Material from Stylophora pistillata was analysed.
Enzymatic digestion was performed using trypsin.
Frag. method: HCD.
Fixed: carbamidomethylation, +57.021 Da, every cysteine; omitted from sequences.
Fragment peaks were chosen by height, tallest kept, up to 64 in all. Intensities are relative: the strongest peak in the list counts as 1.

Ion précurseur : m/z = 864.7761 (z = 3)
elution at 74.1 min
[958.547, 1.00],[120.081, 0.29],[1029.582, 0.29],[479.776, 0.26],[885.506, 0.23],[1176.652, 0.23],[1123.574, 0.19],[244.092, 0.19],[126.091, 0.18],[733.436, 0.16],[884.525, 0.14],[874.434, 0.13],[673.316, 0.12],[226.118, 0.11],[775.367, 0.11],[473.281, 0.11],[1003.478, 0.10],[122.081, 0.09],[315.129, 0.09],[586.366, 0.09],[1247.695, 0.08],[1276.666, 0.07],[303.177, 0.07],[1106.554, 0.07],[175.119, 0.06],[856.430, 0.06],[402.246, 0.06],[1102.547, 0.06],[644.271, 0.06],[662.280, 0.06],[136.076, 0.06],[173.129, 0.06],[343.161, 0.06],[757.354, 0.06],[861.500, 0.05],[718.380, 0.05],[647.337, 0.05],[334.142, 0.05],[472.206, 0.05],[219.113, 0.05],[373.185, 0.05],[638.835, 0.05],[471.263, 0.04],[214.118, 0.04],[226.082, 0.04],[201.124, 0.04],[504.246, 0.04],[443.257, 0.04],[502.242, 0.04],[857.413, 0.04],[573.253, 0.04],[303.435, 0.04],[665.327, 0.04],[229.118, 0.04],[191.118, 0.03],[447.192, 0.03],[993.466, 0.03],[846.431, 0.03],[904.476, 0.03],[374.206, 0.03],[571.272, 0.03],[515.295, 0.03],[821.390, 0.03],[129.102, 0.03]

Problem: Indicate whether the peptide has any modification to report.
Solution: Yes, record oxidation on M5.

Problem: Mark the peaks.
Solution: 175.119 (y1 +R), 303.177 (y2 +Q), 402.246 (y3 +V), 473.281 (y4 +A), 586.366 (y5 +L), 733.436 (y6 +F), 861.500 (y7 +Q), 958.547 (y8 +P), 479.776 (y8++), 1029.582 (y9 +A), 515.295 (y9++), 1176.652 (y10 +F), 1247.695 (y11 +A), 201.124 (b2 +SL), 662.280 (b6), 775.367 (b7 +L), 874.434 (b8 +V), 1003.478 (b9 +E), 1102.547 (b10 +V), 471.263 (y8-NH3++), 1123.574 (y20-H2O++), 644.271 (b6-H2O), 757.354 (b7-H2O), 856.430 (b8-H2O), 857.413 (b8-NH3), 173.129 (a2), 191.118 (AF-CO internal), 214.118 (VN internal), 219.113 (AF internal), 226.118 (PQ internal), 229.118 (VE internal), 244.092 (QD internal), 315.129 (NEA internal), 343.161 (EVN internal), 373.185 (PQF internal), 447.192 (DM[Oxidation]AL internal), 472.206 (EVNE internal), 120.081 (imm. F)

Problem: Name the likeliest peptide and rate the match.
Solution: {"SLQDM[Oxidation]ALVEVNEAFAPQFLAVQR": "99%"}